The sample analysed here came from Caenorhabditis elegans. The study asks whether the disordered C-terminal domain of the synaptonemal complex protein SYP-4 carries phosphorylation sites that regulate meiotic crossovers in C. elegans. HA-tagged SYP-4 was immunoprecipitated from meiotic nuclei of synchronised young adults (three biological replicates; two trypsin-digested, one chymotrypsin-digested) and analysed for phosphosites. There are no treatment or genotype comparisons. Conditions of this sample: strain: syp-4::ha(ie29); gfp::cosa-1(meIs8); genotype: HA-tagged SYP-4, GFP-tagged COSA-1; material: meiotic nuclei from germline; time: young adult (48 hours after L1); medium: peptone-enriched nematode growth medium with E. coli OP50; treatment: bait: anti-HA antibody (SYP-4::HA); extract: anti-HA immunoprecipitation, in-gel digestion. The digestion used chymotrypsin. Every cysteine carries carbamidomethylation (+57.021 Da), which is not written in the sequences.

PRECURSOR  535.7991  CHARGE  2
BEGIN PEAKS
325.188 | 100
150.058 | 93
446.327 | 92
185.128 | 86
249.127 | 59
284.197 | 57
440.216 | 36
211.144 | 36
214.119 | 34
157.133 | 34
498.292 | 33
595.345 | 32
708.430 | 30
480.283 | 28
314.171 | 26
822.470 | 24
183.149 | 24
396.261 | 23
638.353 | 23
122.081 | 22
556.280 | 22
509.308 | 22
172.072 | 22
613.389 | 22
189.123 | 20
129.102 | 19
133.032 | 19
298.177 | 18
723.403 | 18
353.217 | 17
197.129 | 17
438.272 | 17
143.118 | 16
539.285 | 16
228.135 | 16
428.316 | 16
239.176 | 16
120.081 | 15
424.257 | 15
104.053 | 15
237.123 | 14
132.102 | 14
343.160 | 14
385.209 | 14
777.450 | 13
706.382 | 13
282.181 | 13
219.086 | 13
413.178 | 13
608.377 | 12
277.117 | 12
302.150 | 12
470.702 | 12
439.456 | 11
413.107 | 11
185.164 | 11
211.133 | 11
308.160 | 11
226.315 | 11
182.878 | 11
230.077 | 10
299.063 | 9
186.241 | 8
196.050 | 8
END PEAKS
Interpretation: LAVVDPLNVM - very strong
Formula: C48H83N11O14S
Calculated mass: 1069.5842 Da
Precursor error: -0.5 ppm
Matched intensity: 46%
Backbone bonds with an ion: 7 of 9
Protein match: Hydroxyacid-oxoacid transhydrogenase, mitochondrial (hphd-1, Q9U2M4)
Organism: Caenorhabditis elegans
Peptide ends: one end was not made by the enzyme
Fragment assignments:
| m/z | ion |
|---|---|
| 150.058 | y(1) |
| 249.127 | y(2) |
| 185.128 | b(2) |
| 284.197 | b(3) |
| 498.292 | b(5) |
| 595.345 | b(6) |
| 708.430 | b(7) |
| 822.470 | b(8) |
| 556.280 | y(5)-NH3 |
| 480.283 | b(5)-H2O |
| 157.133 | a(2) |
| 314.171 | internal-VVD |
| 325.188 | internal-PLN |
| 385.209 | internal-AVVD |
| 424.257 | internal-PLNV |
| 440.216 | internal-DPLN |
| 104.053 | immonium M |